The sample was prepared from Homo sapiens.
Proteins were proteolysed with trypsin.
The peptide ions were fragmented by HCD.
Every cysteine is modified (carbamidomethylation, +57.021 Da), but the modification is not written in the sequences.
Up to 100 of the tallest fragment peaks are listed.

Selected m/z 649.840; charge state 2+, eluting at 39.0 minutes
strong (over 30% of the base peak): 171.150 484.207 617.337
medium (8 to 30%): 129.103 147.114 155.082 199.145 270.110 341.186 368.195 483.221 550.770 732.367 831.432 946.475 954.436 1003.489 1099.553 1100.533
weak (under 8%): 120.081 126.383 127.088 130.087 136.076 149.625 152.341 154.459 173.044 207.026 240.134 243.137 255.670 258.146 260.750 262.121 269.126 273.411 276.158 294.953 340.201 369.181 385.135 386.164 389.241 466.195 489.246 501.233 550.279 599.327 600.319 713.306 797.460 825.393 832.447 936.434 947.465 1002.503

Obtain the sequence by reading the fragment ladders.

The neutral mass of the precursor (m/z 649.840, 2+) is 1297.665 Da.

We read the y series from the C-terminus, starting from water plus a proton (19.018):
y1 147.114: +128.096 = K
y2 276.158: +129.044 = E
y3 389.241: +113.083 = L/I
y5 617.337: +228.096 = a mass that would fit D + L/I, or E + V, or M + P, or N + N
y6 732.367: +115.030 = D
y7 831.432: +99.065 = V
y8 946.475: +115.043 = tentatively D
y9 1003.489: +57.014 = G
y10 1100.533: +97.044 = P
Subtract the last y ion from the whole peptide (MH+): 198.14 = tentatively V + V

These steps get as far as <198.14>PG<115.043>VD<228.096>LEK, leaving the gaps open. L is written for L/I.

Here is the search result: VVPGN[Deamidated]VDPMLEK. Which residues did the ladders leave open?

VV weighs 198.137, for the gap of 198.14.
N[Deamidated] weighs 115.027, for the gap of 115.043.
PM weighs 228.093, for the gap of 228.096.
Whole peptide: calculated 1297.659 Da, measured 1297.665.

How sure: 99%
Peaks accounted for: 617.337 (y_5), 484.207 (internal PGN[Deamidated]VD), 171.150 (a_2), 1100.533 (y_10), 732.367 (y_6), 550.770 (y_10^2), 1003.489 (y_9), 199.145 (b_2), 270.110 (internal PGN[Deamidated]), 155.082 (internal PG), 831.432 (y_7), 946.475 (y_8), 147.114 (y_1), 129.103 (y_1-18), 276.158 (y_2), 369.181 (internal VPGN[Deamidated]), 389.241 (y_3), 130.087 (y_1-17), 599.327 (y_5-18), 258.146 (y_2-18), 127.088 (internal PG-28), 600.319 (y_5-17), 243.137 (internal LE)